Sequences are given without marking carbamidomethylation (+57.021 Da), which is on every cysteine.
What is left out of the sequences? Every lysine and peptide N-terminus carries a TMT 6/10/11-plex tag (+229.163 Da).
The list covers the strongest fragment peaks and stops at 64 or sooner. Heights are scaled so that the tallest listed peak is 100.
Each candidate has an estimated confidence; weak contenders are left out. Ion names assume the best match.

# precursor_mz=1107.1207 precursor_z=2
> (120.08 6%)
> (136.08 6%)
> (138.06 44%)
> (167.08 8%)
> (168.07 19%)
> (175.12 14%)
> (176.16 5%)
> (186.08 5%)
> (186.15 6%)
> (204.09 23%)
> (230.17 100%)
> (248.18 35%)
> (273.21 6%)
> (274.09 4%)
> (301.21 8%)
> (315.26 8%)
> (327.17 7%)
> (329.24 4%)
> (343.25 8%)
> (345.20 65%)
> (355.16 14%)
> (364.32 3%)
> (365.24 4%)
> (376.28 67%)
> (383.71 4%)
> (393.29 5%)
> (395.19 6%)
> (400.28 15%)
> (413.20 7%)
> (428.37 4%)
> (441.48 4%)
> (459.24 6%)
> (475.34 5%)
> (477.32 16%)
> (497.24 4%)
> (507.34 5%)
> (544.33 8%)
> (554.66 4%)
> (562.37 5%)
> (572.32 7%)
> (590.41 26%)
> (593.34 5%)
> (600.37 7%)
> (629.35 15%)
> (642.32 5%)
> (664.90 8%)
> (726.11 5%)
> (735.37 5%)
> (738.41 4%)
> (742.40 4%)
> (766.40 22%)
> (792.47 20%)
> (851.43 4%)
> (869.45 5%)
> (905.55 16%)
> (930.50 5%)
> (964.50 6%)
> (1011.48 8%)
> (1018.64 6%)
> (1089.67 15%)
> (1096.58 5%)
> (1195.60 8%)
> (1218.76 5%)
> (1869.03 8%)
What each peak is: 376.28 y(1); 477.32 y(2); 590.41 y(3); 792.47 y(5); 905.55 y(6); 1018.64 y(7); 1089.67 y(8); 345.20 b(1); 459.24 b(3); 572.32 b(4); 629.35 b(5); 766.40 b(6); 1011.48 b(8); 497.24 b(8)-H2O^2; 544.33 a(4); 738.41 a(6); 230.17 tag ion
Likeliest peptide: N[Deamidated]GGLGHMNIALLSDLTK
Confidence: 0.99
PTMs: deamidation on N1; Chemical formula: C91[13C]8H167N23[15N]2O29S; Calculated monoisotopic mass: 2212.2291 Da; Precursor error: -1.0 ppm; Explained intensity: 51%; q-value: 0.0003; Protein match: Thioredoxin-dependent peroxide reductase, mitochondrial (PRDX3, P30048); Observed mass: 2212.227 Da

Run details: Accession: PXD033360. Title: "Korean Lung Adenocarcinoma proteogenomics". Organism: Homo sapiens. Sample conditions: material: lung tissue; clinical group: never-smoker lung adenocarcinoma without EGFR or ALK alteration; extract: tryptic peptides, high-pH reversed-phase fraction, global proteome; fraction: 7. The peptides result from digestion with trypsin. The spectra come from Q Exactive, and fragmentation was by HCD.